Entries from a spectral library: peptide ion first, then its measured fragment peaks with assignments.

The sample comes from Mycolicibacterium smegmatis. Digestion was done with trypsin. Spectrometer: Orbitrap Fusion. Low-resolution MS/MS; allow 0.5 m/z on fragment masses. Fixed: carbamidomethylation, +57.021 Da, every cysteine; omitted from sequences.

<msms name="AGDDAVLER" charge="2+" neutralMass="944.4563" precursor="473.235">
<mz_array>129.1 130.2 136.0 141.1 143.2 147.0 149.1 171.1 172.1 173.1 175.2 185.1 187.1 231.1 243.2 244.2 286.2 287.1 288.2 302.1 304.2 313.2 341.1 359.1 384.3 400.3 413.3 417.3 418.3 430.2 516.4 517.4 587.4 588.4 702.4 703.4 817.5 818.5 874.5 875.5</mz_array>
<intensity_array>63 12 12 11 10 11 32 13 10 14 77 24 12 17 10 27 15 16 21 14 26 21 20 24 12 21 12 100 12 13 82 17 95 22 68 11 35 10 41 15</intensity_array>
<ann>"b2" "" "" "" "" "" "" "" "" "" "y1" "" "" "" "" "b3" "y2-H2O" "y2-NH3" "" "" "y2" "" "b4-H2O" "b4" "" "y3-NH3 or y7-H2O 2+" "" "y3" "y3 iso1" "b5" "y4" "y4 iso1" "y5" "y5 iso1" "y6" "y6 iso1" "y7" "y7 iso1" "y8" "y8 iso1"</ann>
</msms>
Est. probability: 0.99

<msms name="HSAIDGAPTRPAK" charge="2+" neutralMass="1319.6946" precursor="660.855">
<mz_array>129.1 179.1 180.1 195.2 197.1 225.1 226.1 248.1 260.1 278.2 296.2 315.3 381.2 409.2 506.3 524.2 542.7 561.0 588.0 592.5 597.1 634.2 636.9 642.9 643.8 652.1 669.5 670.5 797.5 798.5 912.5 913.5 1025.7 1026.7 1055.6 1096.6 1097.6 1183.7 1184.8 1193.7</mz_array>
<intensity_array>7 7 7 6 11 100 8 21 6 11 30 12 10 23 11 22 11 9 17 7 18 9 8 12 8 84 47 8 79 17 41 9 24 14 7 65 21 47 16 10</intensity_array>
<ann>"y1-H2O" "" "" "" "a2" "b2" "" "" "" "b3-H2O" "b3" "y3" "a4" "b4" "b5-H2O" "b5" "" "" "b12 2+" "y12 2+" "" "" "" "" "" "prec-H2O 2+" "y6" "y6 iso1" "y8" "y8 iso1" "y9" "y9 iso1" "y10" "y10 iso1" "" "y11" "y11 iso1" "y12" "y12 iso1" ""</ann>
</msms>
Est. probability: 0.99